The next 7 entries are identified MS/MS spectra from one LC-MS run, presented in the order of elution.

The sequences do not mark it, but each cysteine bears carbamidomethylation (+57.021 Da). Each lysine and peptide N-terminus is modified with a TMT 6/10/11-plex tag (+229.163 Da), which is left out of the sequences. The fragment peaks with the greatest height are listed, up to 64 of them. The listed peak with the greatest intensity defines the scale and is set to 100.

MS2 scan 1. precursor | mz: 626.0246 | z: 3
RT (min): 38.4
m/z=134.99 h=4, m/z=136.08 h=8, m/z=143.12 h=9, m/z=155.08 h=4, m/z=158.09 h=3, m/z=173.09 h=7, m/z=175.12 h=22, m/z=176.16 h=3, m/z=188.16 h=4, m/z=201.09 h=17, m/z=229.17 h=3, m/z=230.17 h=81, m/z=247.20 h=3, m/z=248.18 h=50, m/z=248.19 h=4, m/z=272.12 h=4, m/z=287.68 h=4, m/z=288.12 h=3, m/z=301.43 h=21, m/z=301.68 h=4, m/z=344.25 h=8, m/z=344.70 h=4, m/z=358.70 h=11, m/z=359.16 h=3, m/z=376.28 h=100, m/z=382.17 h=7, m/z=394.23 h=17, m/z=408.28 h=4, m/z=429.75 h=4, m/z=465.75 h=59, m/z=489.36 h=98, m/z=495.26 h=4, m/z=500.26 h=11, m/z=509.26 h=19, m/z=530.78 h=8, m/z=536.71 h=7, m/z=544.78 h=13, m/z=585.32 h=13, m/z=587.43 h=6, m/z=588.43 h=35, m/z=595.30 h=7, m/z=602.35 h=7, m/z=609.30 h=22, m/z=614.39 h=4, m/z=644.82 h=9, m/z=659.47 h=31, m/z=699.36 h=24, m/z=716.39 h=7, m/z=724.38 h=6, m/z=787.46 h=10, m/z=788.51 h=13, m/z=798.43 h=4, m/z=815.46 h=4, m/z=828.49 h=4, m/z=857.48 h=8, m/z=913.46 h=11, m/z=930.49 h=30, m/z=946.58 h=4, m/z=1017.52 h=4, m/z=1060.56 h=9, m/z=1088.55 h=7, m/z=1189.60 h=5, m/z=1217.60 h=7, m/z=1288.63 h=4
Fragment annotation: 376.28 y1; 489.36 y2; 230.17 cleaved tag; 465.75 b6 2+; 588.43 y3; 659.47 y4; 930.49 b6; 699.36 b4-NH3; 609.30 b9 2+; 509.26 b7 2+; 201.09 internal AE; 788.51 y5; 585.32 b3-NH3; 544.78 b8 2+; 500.26 b7-H2O 2+; 358.70 b4 2+; 913.46 b6-NH3; 787.46 a5; 1060.56 a8; 644.82 b10 2+; 602.35 b3; 716.39 b4; 1088.55 b8; 173.09 internal AE-CO; 1217.60 b9; 1189.60 a9; 946.58 y7; 272.12 internal AEA; 1288.63 b10; 301.68 b3 2+; 815.46 b5; 798.43 b5-NH3; 1017.52 b7; 288.12 internal SAE; 359.16 internal SAEA
Ranking:
* RSENVDSAEAVLK, 99%
Mass error: +2.8 ppm
Source protein: Contactin-associated protein-like 4 (Cntnap4, Q99P47)
Location: 1280-1292
Species: Mus musculus

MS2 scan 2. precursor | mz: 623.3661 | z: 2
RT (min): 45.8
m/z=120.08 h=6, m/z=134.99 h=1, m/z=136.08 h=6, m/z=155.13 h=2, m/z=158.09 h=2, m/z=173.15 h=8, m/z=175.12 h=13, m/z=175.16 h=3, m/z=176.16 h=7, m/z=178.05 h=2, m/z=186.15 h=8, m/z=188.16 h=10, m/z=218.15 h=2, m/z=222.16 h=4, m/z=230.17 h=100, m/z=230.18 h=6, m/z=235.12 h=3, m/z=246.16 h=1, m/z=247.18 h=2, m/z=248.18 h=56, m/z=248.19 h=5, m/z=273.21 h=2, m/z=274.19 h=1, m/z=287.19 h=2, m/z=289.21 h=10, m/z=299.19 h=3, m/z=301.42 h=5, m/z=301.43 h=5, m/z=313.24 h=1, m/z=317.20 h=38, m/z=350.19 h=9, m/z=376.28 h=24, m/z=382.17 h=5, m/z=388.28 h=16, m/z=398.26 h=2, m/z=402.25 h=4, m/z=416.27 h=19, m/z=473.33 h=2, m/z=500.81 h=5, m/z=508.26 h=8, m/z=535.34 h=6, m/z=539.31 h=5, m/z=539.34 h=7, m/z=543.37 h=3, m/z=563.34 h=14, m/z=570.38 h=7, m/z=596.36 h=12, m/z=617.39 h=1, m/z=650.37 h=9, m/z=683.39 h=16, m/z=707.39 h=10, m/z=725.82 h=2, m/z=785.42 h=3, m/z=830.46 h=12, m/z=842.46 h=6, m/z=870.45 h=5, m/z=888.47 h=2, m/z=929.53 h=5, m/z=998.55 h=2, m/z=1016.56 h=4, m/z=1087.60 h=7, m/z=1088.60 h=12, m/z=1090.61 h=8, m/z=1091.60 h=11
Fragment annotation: 230.17 cleaved tag; 317.20 b1; 376.28 y1; 416.27 b2; 388.28 a2; 683.39 y4; 563.34 b3; 596.36 y3; 830.46 y5; 289.21 a1; 707.39 b5; 650.37 b4; 539.34 y2; 535.34 a3; 120.08 imm F; 842.46 a6; 136.08 imm Y; 929.53 y6; 870.45 b6; 398.26 b2-H2O
Ranking:
* SVFSGYK, 99%
Mass error: +0.5 ppm
Source protein: [F-actin]-monooxygenase MICAL3 (Mical3, Q8CJ19)
Location: 1733-1739
Species: Mus musculus

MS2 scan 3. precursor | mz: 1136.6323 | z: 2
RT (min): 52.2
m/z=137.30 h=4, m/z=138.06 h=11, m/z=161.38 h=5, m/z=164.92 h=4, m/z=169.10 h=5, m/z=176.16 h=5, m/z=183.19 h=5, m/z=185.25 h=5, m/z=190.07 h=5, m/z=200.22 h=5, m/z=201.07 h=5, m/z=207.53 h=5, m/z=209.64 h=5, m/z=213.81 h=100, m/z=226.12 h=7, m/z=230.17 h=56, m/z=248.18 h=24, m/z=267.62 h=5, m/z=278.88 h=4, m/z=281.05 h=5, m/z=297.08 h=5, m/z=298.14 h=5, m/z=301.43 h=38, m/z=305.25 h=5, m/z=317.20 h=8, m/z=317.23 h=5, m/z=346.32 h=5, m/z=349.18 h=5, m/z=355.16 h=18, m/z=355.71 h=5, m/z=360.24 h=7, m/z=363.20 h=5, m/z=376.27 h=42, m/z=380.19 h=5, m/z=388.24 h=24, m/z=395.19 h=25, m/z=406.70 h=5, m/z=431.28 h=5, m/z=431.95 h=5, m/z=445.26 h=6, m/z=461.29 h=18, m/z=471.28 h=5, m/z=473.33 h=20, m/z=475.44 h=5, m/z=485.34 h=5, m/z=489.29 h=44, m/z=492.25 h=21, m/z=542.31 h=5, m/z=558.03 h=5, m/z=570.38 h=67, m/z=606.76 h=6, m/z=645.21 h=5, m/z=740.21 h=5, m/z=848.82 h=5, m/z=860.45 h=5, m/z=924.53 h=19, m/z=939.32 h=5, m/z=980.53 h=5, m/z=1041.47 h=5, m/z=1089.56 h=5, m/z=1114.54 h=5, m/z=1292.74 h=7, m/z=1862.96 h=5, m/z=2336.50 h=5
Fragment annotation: 570.38 y3; 230.17 cleaved tag; 489.29 b3; 376.27 y1; 395.19 internal PPAE; 388.24 b2; 492.25 internal PPPAE; 473.33 y2; 924.53 y6; 461.29 a3; 355.16 internal PQE; 317.20 b1; 1292.74 y10; 360.24 a2; 980.53 b8; 471.28 b3-H2O; 298.14 internal PAE; 363.20 internal PPPA
Ranking:
* SATPPPAEPASLPQEPPK, 90%
Mass error: -0.7 ppm
Source protein: Ras GTPase-activating protein-binding protein 2 (G3bp2, P97379)
Location: 225-242
Species: Mus musculus

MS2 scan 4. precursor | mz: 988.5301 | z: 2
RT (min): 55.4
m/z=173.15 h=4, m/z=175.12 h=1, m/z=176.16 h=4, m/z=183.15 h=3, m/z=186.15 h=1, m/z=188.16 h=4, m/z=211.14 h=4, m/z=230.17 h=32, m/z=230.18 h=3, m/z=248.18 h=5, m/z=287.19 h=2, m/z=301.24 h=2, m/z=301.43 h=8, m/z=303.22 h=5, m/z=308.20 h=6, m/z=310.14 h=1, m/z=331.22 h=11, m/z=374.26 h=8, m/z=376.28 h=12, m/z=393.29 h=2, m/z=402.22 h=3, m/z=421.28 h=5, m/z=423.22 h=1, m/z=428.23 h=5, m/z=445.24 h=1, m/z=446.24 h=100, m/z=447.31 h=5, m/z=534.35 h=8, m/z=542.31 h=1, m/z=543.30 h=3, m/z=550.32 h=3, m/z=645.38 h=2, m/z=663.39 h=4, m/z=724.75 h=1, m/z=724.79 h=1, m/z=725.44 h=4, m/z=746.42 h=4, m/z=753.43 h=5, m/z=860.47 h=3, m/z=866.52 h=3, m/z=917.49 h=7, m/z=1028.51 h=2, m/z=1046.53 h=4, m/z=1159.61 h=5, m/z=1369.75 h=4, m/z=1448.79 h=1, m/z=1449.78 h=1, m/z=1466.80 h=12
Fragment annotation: 446.24 b2; 230.17 cleaved tag; 376.28 y1; 1466.80 y12-CH4SO; 331.22 b1; 534.35 y3; 917.49 y7-CH4SO; 308.20 internal PPI; 303.22 a1; 447.31 y2; 428.23 b2-H2O; 421.28 internal PPII; 753.43 b5; 1159.61 y9-CH4SO; 663.39 y4; 211.14 internal PI; 1046.53 y8-CH4SO; 746.42 y5-CH4SO; 725.44 a5; 1369.75 y11-CH4SO; 860.47 y6-CH4SO; 866.52 b6; 550.32 internal PPIIE; 543.30 b3; 183.15 internal PI-CO; 645.38 y4-H2O; 310.14 internal DPP; 423.22 internal DPPI
Ranking:
* TDPPIIEGNM[Oxidation]ESAK, 99%
Mass error: +6.0 ppm
Source protein: Contactin-1 (Cntn1, P12960)
Location: 656-669
Species: Mus musculus

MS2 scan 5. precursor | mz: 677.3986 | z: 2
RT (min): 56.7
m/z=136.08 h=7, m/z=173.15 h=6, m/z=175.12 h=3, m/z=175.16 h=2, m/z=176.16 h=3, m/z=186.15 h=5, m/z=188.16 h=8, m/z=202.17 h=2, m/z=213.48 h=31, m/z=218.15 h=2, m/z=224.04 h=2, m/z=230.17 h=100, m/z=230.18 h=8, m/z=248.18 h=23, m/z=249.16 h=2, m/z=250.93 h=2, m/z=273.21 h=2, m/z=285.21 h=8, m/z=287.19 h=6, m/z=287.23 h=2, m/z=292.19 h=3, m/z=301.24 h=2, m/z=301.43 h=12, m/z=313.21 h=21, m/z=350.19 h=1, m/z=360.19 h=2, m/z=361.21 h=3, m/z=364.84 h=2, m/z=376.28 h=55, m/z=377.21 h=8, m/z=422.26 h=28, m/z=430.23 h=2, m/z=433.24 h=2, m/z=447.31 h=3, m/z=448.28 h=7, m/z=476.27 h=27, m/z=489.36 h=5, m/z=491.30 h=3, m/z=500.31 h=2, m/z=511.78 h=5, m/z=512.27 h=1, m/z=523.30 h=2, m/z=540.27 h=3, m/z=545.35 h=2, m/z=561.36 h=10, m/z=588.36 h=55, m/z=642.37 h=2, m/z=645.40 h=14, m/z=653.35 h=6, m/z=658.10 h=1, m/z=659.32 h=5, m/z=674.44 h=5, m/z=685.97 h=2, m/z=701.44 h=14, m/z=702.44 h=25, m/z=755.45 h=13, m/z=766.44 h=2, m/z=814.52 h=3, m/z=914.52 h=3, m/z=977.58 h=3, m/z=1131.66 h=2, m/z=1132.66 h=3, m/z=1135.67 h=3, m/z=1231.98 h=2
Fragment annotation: 230.17 cleaved tag; 588.36 y3; 376.28 y1; 476.27 b2-CH4SO; 702.44 b4-CH4SO; 701.44 y4; 645.40 p-CH4SO 2+; 377.21 b1; 136.08 imm Y; 653.35 b3; 540.27 b2; 814.52 y5; 914.52 b6-CH4SO; 491.30 y2; 977.58 y6; 766.44 b4; 512.27 a2
Ranking:
* M[Oxidation]YLLPDK, 99%
Mass error: +3.5 ppm
Source protein: Extended synaptotagmin-2 (Esyt2, Q3TZZ7)
Location: 751-757
Species: Mus musculus

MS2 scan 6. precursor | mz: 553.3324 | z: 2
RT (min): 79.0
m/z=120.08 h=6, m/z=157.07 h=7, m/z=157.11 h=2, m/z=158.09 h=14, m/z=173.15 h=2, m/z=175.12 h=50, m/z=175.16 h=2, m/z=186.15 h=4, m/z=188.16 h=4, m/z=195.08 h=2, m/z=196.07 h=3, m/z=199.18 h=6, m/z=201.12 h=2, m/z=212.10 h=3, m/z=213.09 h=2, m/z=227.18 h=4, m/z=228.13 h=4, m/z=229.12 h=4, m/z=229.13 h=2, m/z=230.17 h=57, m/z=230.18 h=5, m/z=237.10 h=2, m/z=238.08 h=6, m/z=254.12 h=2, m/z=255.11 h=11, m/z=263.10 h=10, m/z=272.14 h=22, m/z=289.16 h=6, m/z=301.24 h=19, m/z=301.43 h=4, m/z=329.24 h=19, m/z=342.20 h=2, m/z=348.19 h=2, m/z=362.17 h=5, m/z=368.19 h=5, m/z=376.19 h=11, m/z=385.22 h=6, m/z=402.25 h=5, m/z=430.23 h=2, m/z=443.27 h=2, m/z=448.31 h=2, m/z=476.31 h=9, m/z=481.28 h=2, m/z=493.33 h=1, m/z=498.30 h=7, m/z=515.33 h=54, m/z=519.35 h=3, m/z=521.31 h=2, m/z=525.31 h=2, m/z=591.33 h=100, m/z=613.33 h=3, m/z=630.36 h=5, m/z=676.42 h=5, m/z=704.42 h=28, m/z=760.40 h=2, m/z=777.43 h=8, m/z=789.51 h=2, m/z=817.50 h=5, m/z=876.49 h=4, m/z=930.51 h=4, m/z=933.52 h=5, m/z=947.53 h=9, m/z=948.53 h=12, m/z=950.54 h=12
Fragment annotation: 591.33 b3; 230.17 cleaved tag; 515.33 y4; 175.12 y1; 704.42 b4; 272.14 y2-NH3; 301.24 a1; 329.24 b1; 158.09 y1-NH3; 376.19 internal FDL; 263.10 internal FD; 476.31 b2; 777.43 y6; 498.30 y4-NH3; 289.16 y2; 385.22 y3-NH3; 120.08 imm F; 199.18 internal LL-CO; 630.36 y5; 402.25 y3; 817.50 b5; 676.42 a4; 229.12 internal DL; 228.13 internal LN; 227.18 internal LL; 613.33 y5-NH3; 342.20 internal DLL; 760.40 y6-NH3; 201.12 internal DL-CO; 789.51 a5; 448.31 a2; 157.11 y1-H2O
Ranking:
* VFDLLNR, 99%
Mass error: +0.7 ppm
Source protein: Kinesin-like protein KIF2A (Kif2a, P28740)
Location: 373-379
Species: Mus musculus

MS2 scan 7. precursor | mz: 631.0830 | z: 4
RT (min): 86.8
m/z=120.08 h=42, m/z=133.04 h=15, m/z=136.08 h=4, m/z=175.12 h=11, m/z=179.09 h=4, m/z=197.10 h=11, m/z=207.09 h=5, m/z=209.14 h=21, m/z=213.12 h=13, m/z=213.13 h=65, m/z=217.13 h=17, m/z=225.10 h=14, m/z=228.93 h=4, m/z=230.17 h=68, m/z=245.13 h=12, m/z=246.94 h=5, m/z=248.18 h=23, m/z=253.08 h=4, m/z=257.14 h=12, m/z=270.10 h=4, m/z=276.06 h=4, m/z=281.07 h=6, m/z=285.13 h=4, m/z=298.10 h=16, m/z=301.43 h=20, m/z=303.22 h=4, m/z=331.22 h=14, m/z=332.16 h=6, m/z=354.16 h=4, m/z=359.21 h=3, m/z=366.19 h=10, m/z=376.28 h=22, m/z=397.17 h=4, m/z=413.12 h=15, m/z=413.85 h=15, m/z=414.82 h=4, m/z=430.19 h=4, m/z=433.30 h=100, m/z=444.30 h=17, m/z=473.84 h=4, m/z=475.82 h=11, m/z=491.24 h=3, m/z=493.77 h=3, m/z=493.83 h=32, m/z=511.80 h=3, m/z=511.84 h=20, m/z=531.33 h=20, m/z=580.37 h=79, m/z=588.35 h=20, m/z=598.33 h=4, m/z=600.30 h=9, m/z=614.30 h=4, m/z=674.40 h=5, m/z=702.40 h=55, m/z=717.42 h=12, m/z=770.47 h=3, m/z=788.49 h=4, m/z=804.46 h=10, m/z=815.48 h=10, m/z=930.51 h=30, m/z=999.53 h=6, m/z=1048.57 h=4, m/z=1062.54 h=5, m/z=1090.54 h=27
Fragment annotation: 433.30 y2; 580.37 y3; 230.17 cleaved tag; 702.40 b5; 120.08 imm F; 930.51 b7; 1090.54 b8; 376.28 y1; 588.35 b4; 531.33 b3; 444.30 b2; 217.13 internal FP-CO; 298.10 internal CH; 133.04 imm C(cam); 413.12 internal DCH; 331.22 b1; 225.10 internal SH; 245.13 internal FP; 717.42 y4; 257.14 internal HF-CO; 197.10 internal SH-CO; 815.48 b6; 804.46 y5; 332.16 internal PFS; 1062.54 a8; 207.09 internal SH-H2O; 674.40 a5; 614.30 b9 2+; 1048.57 y7; 285.13 internal HF; 270.10 internal CH-CO; 303.22 a1; 397.17 internal CHV; 276.06 internal DC; 598.33 y8 2+; 359.21 y4 2+
Ranking:
* TLSGNIDCHVFPFSHFGK, 99%
Mass error: +1.6 ppm
Source protein: Palmitoyl thioesterase CPT1C (Cpt1c, Q8BGD5)
Location: 535-552
Species: Mus musculus

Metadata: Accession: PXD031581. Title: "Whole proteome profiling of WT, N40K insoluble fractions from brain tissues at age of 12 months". Sample species: Mus musculus. Sample details: run type: fraction series; material: hippocampus; time: 12 months of age; extract: RIPA-insoluble fraction (8 M urea, 2% SDS); tmt mix: wild type and N40K transgenic; fraction: 30. Proteolytic enzyme: trypsin. Instrument: Q Exactive HF (fragmentation by HCD).